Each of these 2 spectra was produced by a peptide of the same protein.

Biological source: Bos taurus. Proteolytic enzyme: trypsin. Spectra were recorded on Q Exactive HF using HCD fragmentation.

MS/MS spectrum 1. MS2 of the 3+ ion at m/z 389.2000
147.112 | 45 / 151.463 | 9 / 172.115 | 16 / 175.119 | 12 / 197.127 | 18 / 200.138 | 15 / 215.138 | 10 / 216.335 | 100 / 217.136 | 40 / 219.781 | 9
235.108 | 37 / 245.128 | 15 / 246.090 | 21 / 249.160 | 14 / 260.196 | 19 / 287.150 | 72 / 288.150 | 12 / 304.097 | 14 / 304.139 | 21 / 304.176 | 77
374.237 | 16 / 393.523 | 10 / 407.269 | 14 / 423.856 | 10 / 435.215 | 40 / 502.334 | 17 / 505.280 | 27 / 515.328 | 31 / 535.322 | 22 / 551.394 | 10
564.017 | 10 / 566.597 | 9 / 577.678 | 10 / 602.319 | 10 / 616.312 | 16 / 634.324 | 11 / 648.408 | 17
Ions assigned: {"147.11": "y_1", "260.20": "y_2", "374.24": "y_3", "505.28": "y_4", "634.32": "y_5", "304.18": "b_2", "435.22": "b_3", "616.31": "y_5-H2O", "287.15": "b_2-NH3"}
Peptide matches:
1. FRMPEMNIK | high, 99%

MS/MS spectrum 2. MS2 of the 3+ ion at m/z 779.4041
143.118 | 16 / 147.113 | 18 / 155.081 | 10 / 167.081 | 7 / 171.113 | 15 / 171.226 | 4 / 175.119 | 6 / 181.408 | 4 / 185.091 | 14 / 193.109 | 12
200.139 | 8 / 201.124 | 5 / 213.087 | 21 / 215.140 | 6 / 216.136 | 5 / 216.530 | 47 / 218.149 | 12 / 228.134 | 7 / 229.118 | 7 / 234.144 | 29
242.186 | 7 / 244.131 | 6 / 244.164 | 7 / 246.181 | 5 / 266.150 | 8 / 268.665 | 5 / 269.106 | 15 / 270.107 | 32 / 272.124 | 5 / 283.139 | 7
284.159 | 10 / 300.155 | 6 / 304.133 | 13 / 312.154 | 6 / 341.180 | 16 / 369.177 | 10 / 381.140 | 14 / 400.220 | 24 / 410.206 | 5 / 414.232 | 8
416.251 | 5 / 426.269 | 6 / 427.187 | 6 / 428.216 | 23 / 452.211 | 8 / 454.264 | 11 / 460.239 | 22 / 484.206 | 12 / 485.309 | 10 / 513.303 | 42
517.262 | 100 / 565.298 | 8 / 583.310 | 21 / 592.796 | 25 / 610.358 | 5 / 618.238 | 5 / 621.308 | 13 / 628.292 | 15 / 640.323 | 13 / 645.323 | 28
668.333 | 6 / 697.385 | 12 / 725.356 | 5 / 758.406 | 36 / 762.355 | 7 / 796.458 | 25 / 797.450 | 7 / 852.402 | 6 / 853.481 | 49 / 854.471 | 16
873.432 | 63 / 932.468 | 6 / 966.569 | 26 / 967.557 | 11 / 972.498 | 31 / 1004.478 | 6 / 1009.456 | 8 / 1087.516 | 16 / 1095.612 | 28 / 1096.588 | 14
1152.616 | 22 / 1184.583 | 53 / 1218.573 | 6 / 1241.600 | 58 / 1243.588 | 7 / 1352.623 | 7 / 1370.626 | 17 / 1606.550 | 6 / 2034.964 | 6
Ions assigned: {"147.11": "y_1", "234.14": "y_2", "460.24": "y_4", "517.26": "y_5", "645.32": "y_6", "758.41": "y_7", "873.43": "y_8", "972.50": "y_9", "1087.52": "y_10", "1184.58": "y_11", "592.80": "y_11(2+)", "1241.60": "y_12", "621.31": "y_12(2+)", "1370.63": "y_13", "242.19": "b_2", "414.23": "b_4", "513.30": "b_5", "610.36": "b_6", "697.39": "b_7", "796.46": "b_8", "853.48": "b_9", "966.57": "b_10", "1095.61": "b_11", "1152.62": "b_12", "216.14": "y_2-H2O", "628.29": "y_6-NH3", "428.22": "y_8-H2O(2+)", "1352.62": "y_13-H2O", "762.36": "y_15-NH3(2+)", "485.31": "a_5", "143.12": "internal GL-CO", "155.08": "internal GP", "167.08": "internal PS-H2O", "171.11": "internal GL", "185.09": "internal PS", "201.12": "internal DL-CO", "213.09": "internal PD", "229.12": "internal DL", "244.13": "internal SVG", "266.15": "internal VPS-H2O", "270.11": "internal GPD", "272.12": "internal GDV", "283.14": "internal QGP", "284.16": "internal VPS", "300.16": "internal GLE", "312.15": "internal DVP", "341.18": "internal PSVG", "369.18": "internal GDVP", "400.22": "internal KGDV", "454.26": "internal PSVGL", "583.31": "internal PSVGLE"}
Peptide matches:
1. IKGDVPSVGLEGPDVDLQGPESK | high, 99%

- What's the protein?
  AHNAK nucleoprotein (AHNAK, A0A3Q1NE82).